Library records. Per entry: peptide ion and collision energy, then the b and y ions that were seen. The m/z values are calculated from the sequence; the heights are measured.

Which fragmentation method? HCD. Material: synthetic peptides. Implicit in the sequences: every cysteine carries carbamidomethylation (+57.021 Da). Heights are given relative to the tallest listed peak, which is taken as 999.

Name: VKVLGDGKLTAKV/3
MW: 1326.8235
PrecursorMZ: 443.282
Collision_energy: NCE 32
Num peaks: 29
118.086 300 y(1)
159.113 20 y(3)^2
228.171 649 b(2)
246.181 390 y(2)
266.179 20 y(5)^2
317.218 210 y(3)
327.239 320 b(3)
330.226 20 y(6)^2
358.737 400 y(7)^2
399.248 20 b(8)^2
416.250 60 y(8)^2
418.266 350 y(4)
440.323 50 b(4)
444.761 380 y(9)^2
501.303 999 y(10)^2
531.350 390 y(5)
541.832 70 b(11)^2
550.837 470 y(11)^2
605.880 80 b(12)^2
612.372 120 b(6)
614.885 420 y(12)^2
659.445 30 y(6)
669.393 30 b(7)
716.466 180 y(7)
797.488 50 b(8)
831.493 100 y(8)
888.515 909 y(9)
1001.599 360 y(10)
1100.667 40 y(11)

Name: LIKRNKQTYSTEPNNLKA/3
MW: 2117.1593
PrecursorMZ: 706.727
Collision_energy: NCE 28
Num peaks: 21
218.150 400 y(2)
227.175 40 b(2)
331.234 40 y(3)
377.258 70 b(6)^2
441.288 210 b(7)^2
491.811 210 b(8)^2
573.343 460 b(9)^2
616.859 270 b(10)^2
656.373 370 y(6)
667.383 170 b(11)^2
731.904 859 b(12)^2
753.509 110 b(6)
785.415 80 y(7)
837.452 240 b(14)^2
886.463 220 y(8)
894.474 609 b(15)^2
946.503 140 y(16)^2
951.016 999 b(16)^2
973.495 360 y(9)
1136.558 90 y(10)
1237.606 70 y(11)

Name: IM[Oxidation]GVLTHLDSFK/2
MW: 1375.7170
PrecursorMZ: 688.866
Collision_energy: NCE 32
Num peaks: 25
147.113 350 y(1)
261.127 619 b(2)
294.181 150 y(2)
318.148 420 b(3)
373.695 20 y(6)^2
381.213 340 y(3)
417.217 240 b(4)
424.219 50 y(7)^2
480.761 80 y(8)^2
496.240 280 y(4)
530.301 80 b(5)
542.279 30 b(10)^2
558.806 110 y(10)^2
609.324 320 y(5)
632.324 390 y(11)^2
746.383 440 y(6)
768.407 60 b(7)
847.431 589 y(7)
881.491 20 b(8)
960.515 789 y(8)
996.518 70 b(9)
1059.583 110 y(9)
1083.550 20 b(10)
1116.605 999 y(10)
1263.640 60 y(11)

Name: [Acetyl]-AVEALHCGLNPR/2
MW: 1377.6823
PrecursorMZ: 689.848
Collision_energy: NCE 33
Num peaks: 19
175.119 759 y(1)
213.123 390 b(2)
272.172 280 y(2)
342.166 849 b(3)
413.203 729 b(4)
427.208 579 y(7)^2
483.751 170 y(8)^2
519.269 290 y(9)^2
526.287 80 b(5)
556.320 310 y(5)
583.790 180 y(10)^2
633.325 460 y(11)^2
663.346 180 b(6)
716.351 729 y(6)
853.410 999 y(7)
966.494 400 y(8)
1037.531 370 y(9)
1107.525 140 b(10)
1166.573 180 y(10)

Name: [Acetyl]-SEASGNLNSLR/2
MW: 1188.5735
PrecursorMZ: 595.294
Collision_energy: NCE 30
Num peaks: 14
130.050 290 b(1)
175.119 310 y(1)
259.092 310 b(2)
288.203 70 y(2)
330.130 440 b(3)
375.235 170 y(3)
417.162 110 b(4)
489.278 300 y(4)
602.362 180 y(5)
701.310 40 b(7)
716.405 170 y(6)
773.426 729 y(7)
860.458 999 y(8)
931.496 350 y(9)

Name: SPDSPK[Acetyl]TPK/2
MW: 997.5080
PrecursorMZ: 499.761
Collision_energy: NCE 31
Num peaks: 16
147.113 30 y(1)
185.092 310 b(2)
244.166 250 y(2)
300.119 360 b(3)
306.689 100 y(5)^2
345.213 130 y(3)
350.205 20 y(6)^2
387.151 150 b(4)
456.245 999 y(8)^2
515.319 50 y(4)
612.372 639 y(5)
654.309 20 b(6)
699.404 460 y(6)
755.357 30 b(7)
814.430 699 y(7)
911.483 50 y(8)

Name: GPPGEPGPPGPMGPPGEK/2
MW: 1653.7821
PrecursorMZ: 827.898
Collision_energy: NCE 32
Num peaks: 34
147.113 40 y(1)
155.081 480 b(2)
252.134 150 b(3)
276.155 10 y(2)
309.156 130 b(4)
333.177 10 y(3)
430.230 90 y(4)
438.198 569 b(5)
483.739 30 y(10)^2
527.282 250 y(5)
532.266 260 y(11)^2
535.251 40 b(6)
560.776 30 y(12)^2
584.304 180 y(6)
592.273 70 b(7)
609.303 180 y(13)^2
689.325 30 b(8)
715.344 20 y(7)
750.861 30 y(16)^2
786.378 10 b(9)
799.388 110 y(17)^2
812.397 140 y(8)
843.400 20 b(10)
869.419 110 y(9)
966.471 210 y(10)
1063.524 430 y(11)
1071.493 100 b(12)
1120.546 140 y(12)
1128.514 50 b(13)
1217.598 999 y(13)
1225.567 20 b(14)
1346.641 20 y(14)
1403.662 50 y(15)
1500.715 250 y(16)

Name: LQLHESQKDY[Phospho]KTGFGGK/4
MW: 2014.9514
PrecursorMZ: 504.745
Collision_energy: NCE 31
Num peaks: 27
147.113 100 y(1)
204.134 60 y(2)
242.150 360 b(2)
261.156 110 y(3)
355.234 20 b(3)
394.185 20 y(10)^3
408.224 30 y(4)
465.246 140 y(5)
465.882 30 y(12)^3
469.213 430 y(8)^2
484.229 110 b(11)^3
526.726 120 y(9)^2
540.278 80 b(9)^2
554.582 999 y(14)^3
566.293 190 y(6)
590.774 110 y(10)^2
592.277 919 y(15)^3
623.956 70 b(16)^3
634.963 90 y(16)^3
661.792 20 b(10)^2
694.388 30 y(7)
698.319 280 y(12)^2
725.840 30 b(11)^2
762.840 290 y(13)^2
831.370 180 y(14)^2
937.418 30 y(8)
1052.445 60 y(9)

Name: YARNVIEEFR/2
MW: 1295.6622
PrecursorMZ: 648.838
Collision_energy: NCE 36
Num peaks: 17
175.119 390 y(1)
235.108 110 b(2)
322.187 999 y(2)
391.209 130 b(3)
451.230 200 y(3)
505.252 70 b(4)
531.788 60 y(8)^2
567.307 60 y(9)^2
580.273 160 y(4)
604.320 140 b(5)
693.357 300 y(5)
717.404 160 b(6)
792.425 160 y(6)
846.447 410 b(7)
906.468 370 y(7)
975.489 649 b(8)
1122.558 80 b(9)

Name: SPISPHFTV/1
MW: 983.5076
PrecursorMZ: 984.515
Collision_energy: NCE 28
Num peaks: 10
298.176 40 b(3)
385.208 50 b(4)
503.261 280 y(4)
600.314 999 y(5)
619.320 260 b(6)
687.346 360 y(6)
766.388 519 b(7)
800.430 50 y(7)
867.436 260 b(8)
897.483 50 y(8)

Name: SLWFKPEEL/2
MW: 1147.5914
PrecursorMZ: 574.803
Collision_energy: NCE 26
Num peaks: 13
132.102 170 y(1)
201.123 370 b(2)
261.145 50 y(2)
387.203 180 b(3)
474.745 509 y(7)^2
487.240 350 y(4)
531.287 30 y(8)^2
534.271 40 b(4)
615.335 310 y(5)
762.403 629 y(6)
888.461 50 b(7)
948.483 999 y(7)
1017.504 150 b(8)

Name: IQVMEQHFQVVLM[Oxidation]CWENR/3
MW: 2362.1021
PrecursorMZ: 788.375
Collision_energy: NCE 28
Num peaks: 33
175.119 70 y(1)
242.150 939 b(2)
289.162 100 y(2)
341.218 190 b(3)
382.661 20 y(5)^2
418.204 90 y(3)
456.179 50 y(6)^2
512.721 70 y(7)^2
562.255 40 y(8)^2
571.277 170 b(9)^2
604.284 110 y(4)
611.789 10 y(9)^2
620.811 210 b(10)^2
670.345 60 b(11)^2
764.314 240 y(5)
800.405 10 b(13)^2
817.882 90 y(12)^2
866.419 50 b(7)
881.911 60 y(13)^2
911.350 270 y(6)
946.433 120 y(14)^2
1011.953 460 y(15)^2
1013.487 30 b(8)
1024.434 340 y(7)
1061.487 999 y(16)^2
1123.502 190 y(8)
1125.516 120 y(17)^2
1141.546 50 b(9)
1222.571 110 y(9)
1240.614 70 b(10)
1339.683 40 b(11)
1350.629 80 y(10)
1497.698 50 y(11)